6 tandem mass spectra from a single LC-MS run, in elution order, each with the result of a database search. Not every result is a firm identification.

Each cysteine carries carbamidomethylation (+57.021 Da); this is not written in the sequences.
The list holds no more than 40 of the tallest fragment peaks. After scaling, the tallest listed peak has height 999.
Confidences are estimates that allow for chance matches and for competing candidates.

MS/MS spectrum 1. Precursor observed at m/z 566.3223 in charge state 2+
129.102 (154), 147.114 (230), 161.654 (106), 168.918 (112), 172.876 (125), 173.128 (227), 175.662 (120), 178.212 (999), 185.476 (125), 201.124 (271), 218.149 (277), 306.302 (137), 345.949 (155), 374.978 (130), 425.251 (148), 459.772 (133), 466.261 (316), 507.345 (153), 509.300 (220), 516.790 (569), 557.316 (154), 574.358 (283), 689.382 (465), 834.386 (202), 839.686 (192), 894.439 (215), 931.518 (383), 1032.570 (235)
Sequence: VTK[GG]DGVTVAK, 99%
Bonds covered: 6 of 9; From protein: 60 kDa heat shock protein, mitochondrial (HSPD1, P10809)
Fragment annotation:
m/z 129.10: y1-H2O
m/z 147.11: y1
m/z 173.13: a2
m/z 201.12: b2
m/z 218.15: y2
m/z 425.25: b3-H2O
m/z 466.26: y8++
m/z 516.79: y9++
m/z 557.32: p-H2O++
m/z 574.36: y6
m/z 689.38: y7
m/z 931.52: y8
m/z 1032.57: y9

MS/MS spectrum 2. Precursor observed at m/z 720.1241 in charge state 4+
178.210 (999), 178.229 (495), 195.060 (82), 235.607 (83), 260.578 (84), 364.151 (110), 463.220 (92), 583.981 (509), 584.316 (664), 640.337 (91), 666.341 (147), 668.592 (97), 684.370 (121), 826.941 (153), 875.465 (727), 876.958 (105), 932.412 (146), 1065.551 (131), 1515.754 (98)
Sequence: AEYVPSTPSPVPPSTPLLSAHSK[GG]TGSR, 60% or something unlisted, 40%
Fragment annotation:
m/z 364.15: b3
m/z 463.22: b4
m/z 583.98: y16+++
m/z 584.32: y16+++ iso1
m/z 684.37: y12++
m/z 826.94: y15++
m/z 875.47: y16++

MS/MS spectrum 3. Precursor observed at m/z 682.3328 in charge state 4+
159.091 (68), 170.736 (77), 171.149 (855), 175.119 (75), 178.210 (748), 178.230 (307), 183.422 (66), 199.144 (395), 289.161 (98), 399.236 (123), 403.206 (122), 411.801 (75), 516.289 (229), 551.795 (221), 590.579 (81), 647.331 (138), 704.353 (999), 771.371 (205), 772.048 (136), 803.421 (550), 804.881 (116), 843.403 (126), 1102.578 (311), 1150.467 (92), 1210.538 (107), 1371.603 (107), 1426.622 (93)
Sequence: VVESPDFSKDEDYLGK[GG]VGMLNGGR, 90%
Bonds covered: 10 of 23; From protein: SEC23-interacting protein (SEC23IP, Q9Y6Y8)
Fragment annotation:
m/z 171.15: a2
m/z 175.12: y1
m/z 199.14: b2
m/z 289.16: y3
m/z 399.24: internal GK[GG]V
m/z 403.21: y4
m/z 516.29: y5
m/z 551.80: y10++
m/z 647.33: y6
m/z 704.35: y7
m/z 771.37: y20+++
m/z 803.42: y8
m/z 843.40: y22+++
m/z 1102.58: y10

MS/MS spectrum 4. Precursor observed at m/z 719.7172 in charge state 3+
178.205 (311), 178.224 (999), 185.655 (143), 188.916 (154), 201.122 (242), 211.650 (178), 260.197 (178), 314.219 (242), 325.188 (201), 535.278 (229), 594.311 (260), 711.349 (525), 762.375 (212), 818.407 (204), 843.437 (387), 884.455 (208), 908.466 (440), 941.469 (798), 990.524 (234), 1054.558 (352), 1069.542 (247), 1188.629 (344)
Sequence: K[GG]VPEFQFLIGDEAATHLK, 90%
Bonds covered: 6 of 17; From protein: Mannose-6-phosphate isomerase (MPI, P34949)
Fragment annotation:
m/z 260.20: y2
m/z 314.22: a2
m/z 325.19: b2-NH3
m/z 843.44: b6
m/z 884.46: y8
m/z 908.47: y16++
m/z 941.47: y9
m/z 1054.56: y10

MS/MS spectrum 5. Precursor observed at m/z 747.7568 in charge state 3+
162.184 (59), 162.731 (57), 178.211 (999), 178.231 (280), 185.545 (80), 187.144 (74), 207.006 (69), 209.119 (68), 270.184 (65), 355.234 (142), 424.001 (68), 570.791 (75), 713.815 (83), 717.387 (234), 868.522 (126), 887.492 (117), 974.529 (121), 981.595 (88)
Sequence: SVK[GG]GLVAVITGGASGLGLATAER, 60% or something unlisted, 40%
Fragment annotation:
m/z 355.23: internal LGLA
m/z 717.39: y7
m/z 868.52: b8
m/z 887.49: y9
m/z 974.53: y10

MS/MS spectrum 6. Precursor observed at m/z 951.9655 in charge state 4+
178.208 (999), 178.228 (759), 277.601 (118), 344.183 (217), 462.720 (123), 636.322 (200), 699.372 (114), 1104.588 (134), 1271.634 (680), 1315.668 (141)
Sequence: [Acetyl]-STIQNLQSFDPFADATK[GG]GDDLLPAGTEDYIHIR, 60% or something unlisted, 40%
Fragment annotation:
m/z 344.18: b3
m/z 636.32: y11++
m/z 699.37: b6
m/z 1271.63: y11

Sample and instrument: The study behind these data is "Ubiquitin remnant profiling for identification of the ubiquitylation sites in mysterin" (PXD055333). The sample material stems from Homo sapiens. Sample conditions: strain: HEK293T; material: cells; genotype: mysterin wild type overexpression; extract: K-ε-GG ubiquitin remnant peptide enrichment. The protease used was trypsin. Spectra were acquired by HCD fragmentation; the instrument was Orbitrap Fusion Lumos.